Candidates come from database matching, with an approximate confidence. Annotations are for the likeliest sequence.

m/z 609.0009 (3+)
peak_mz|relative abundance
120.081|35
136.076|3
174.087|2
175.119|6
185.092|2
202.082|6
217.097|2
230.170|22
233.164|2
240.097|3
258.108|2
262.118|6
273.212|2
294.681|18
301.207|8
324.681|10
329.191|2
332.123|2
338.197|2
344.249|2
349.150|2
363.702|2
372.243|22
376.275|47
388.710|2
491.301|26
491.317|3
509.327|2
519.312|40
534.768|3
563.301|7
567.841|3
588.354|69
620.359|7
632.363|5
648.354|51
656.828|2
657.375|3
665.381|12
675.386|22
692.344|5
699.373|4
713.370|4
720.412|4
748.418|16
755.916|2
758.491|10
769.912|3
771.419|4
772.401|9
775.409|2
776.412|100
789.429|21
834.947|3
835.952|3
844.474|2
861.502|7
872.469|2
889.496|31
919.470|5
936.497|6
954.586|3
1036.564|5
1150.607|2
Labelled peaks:
376.275: y1 +K[+229.1629]
491.301: y2 +D
588.354: y3 +P
294.681: y3^2
675.386: y4 +S
338.197: y4^2
789.429: y5 +N
936.497: y6 +F
301.207: b1 +[+229.1629]-A
372.243: b2 +A
519.312: b3 +F
648.354: b4 +E
776.412: b5 +Q
889.496: b6 +L
1036.564: b7 +F
1150.607: b8 +N
657.375: y4-H2O
329.191: y4-H2O^2
771.419: y5-H2O
772.401: y5-NH3
919.470: y6-NH3
872.469: b6-NH3
273.212: a1
344.249: a2
491.317: a3
620.359: a4
748.418: a5
861.502: a6
174.087: int. NS-CO
185.092: int. SP
202.082: int. NS
240.097: int. EQ-H2O
258.108: int. EQ
262.118: int. FN
349.150: int. FNS
120.081: Imm-F
230.170: whole tag
Best match: [+229.1629]-AAFEQLFNSPDK[+229.1629] (very strong)
Error: -0.8 ppm | Species: Drosophila melanogaster | Observed mass: 1823.981 Da | Stretches of unproven order: none

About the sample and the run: The material is from Drosophila melanogaster. Sample conditions: run type: fraction series; strain: w1118; material: thorax (skeletal muscle), male; mixed conditions: age 1 week and 8 weeks; fraction: 3. Protein cleavage by trypsin. The mass spectrometer used was Orbitrap Fusion, with HCD as the fragmentation method.